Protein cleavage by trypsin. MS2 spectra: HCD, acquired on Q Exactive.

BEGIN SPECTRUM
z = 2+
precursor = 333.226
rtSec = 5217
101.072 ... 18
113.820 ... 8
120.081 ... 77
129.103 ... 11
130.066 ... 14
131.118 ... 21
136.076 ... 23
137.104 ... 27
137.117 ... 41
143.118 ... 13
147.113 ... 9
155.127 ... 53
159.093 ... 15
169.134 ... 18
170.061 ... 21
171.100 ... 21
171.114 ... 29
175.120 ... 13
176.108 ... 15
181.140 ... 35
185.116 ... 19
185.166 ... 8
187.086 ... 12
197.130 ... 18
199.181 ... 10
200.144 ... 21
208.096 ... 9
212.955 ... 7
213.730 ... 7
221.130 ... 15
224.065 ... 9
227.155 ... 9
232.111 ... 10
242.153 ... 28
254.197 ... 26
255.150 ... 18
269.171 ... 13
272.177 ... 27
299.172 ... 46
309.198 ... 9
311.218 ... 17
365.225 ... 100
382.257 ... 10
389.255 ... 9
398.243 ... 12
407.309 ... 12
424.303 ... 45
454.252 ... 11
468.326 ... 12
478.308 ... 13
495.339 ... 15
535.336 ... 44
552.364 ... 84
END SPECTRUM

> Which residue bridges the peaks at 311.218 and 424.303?
The gap equals 113.085 and corresponds to leucine or isoleucine (L/I), which has a residue mass of 113.084.

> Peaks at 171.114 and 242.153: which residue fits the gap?
Subtraction gives 71.039, which matches the residue mass of alanine (A) (71.037).

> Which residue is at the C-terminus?
The residue is lysine (K).

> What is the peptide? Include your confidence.
IGALGVK(+8)
Probability: 0.99
Runners-up: none in contention

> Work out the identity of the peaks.
y1-H2O 137.117 | a2 143.118 | y1 155.127 | b2 171.114 | b3 242.153 | y2 254.197 | int GALG 299.172 | y3 311.218 | y4 424.303 | y5-NH3 478.308 | y5 495.339 | y6-NH3 535.336 | y6 552.364

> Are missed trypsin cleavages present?
None were missed.

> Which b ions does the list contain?
b2 and b3.

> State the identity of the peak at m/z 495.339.
That peak, m/z 495.339, is y5: the last 5 residues (ALGVK), charge 1+.

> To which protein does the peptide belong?
Uncharacterized protein KIAA1755 (KIAA1755, Q5JYT7), residues 566 to 572.